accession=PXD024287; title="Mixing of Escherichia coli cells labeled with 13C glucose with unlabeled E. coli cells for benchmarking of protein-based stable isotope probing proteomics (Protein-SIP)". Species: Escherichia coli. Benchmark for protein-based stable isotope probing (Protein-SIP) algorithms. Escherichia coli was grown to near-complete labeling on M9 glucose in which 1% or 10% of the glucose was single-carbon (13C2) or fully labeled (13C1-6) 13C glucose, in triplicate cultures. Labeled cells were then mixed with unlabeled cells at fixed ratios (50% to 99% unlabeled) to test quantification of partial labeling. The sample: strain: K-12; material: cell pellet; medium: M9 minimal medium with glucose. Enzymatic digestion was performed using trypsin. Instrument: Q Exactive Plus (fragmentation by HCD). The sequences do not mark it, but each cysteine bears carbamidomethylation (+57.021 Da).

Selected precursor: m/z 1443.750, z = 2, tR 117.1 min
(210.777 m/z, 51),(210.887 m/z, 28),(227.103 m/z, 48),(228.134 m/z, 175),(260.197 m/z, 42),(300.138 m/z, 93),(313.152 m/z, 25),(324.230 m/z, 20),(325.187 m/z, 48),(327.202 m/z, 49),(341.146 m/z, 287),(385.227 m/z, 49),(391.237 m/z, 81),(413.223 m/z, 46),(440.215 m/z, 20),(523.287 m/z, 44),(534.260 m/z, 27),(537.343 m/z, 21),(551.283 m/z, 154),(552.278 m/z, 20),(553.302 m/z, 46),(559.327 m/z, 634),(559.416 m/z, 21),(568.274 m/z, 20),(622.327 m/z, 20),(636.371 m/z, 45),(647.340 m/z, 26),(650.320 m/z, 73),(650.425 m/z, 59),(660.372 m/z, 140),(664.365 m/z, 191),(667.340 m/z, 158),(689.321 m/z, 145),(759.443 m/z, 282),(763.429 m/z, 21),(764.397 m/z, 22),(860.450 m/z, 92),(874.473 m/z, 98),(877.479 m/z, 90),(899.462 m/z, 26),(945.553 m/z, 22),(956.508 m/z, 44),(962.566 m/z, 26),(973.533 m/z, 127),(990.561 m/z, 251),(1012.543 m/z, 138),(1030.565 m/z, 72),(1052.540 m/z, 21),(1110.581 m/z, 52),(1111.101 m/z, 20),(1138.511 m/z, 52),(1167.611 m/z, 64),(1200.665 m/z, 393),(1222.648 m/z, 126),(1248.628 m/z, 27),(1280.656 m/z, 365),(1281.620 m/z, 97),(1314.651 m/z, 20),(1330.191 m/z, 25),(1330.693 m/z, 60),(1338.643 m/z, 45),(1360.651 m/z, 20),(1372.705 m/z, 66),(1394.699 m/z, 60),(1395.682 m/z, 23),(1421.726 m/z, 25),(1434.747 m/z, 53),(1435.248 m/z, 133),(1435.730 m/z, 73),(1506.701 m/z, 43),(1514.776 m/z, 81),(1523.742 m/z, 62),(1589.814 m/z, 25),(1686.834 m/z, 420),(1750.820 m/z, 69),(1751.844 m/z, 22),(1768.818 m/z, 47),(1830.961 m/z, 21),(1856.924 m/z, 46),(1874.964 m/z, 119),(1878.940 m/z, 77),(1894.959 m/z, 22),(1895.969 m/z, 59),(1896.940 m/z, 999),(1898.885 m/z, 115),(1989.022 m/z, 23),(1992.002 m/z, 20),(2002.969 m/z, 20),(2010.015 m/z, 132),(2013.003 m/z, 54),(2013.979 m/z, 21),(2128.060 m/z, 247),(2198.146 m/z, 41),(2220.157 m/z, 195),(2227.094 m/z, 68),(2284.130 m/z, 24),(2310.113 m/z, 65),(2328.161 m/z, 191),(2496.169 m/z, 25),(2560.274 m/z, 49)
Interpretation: LNVPENPIIPYIEGDGIGVDVTPAMLK, carrying a sodium ion in place of a proton (+21.982 Da) at an undetermined site
Estimated probability: 0.90
Lower-ranked matches: nothing close
Source protein: Isocitrate dehydrogenase [NADP] (icd, P08200)
Location: 21-47
Matched peaks: 260.197 [y2] | 391.237 [y3] | 559.327 [y5] | 660.372 [y6] | 759.443 [y7] | 874.473 [y8] | 973.533 [y9] | 1030.565 [y10] | 1200.665 [y12] | 1372.705 [y14] | 1523.742 [y15] | 1896.940 [y18] | 2010.015 [y19] | 2220.157 [y21] | 1110.581 [y21++] | 1167.611 [y22++] | 2560.274 [y24] | 1280.656 [y24++] | 1330.191 [y25++] | 228.134 [b2] | 327.202 [b3] | 553.302 [b5] | 667.340 [b6] | 764.397 [b7] | 877.479 [b8] | 990.561 [b9] | 1514.776 [b13] | 1686.834 [b15] | 1856.924 [b17] | 2013.003 [b19] | 2128.060 [b20] | 2227.094 [b21] | 2328.161 [b22] | 956.508 [y9-NH3] | 1012.543 [y10-H2O] | 1506.701 [y15-NH3] | 1878.940 [y18-H2O] | 1992.002 [y19-H2O] | 650.320 [b6-NH3] | 860.450 [b8-NH3] | 1895.969 [b18-H2O] | 962.566 [a9] | 1434.747 [precursor-H2O++] | 1435.248 [precursor-NH3++] | 227.103 [internal-PE] | 300.138 [internal-PAM] | 324.230 [internal-PII] | 325.187 [internal-NPI] | 341.146 [internal-PEN] | 413.223 [internal-PAML] | 440.215 [internal-NVPE] | 551.283 [internal-PENPI] | 664.365 [internal-PENPII] | 1330.693 [y25++ iso1]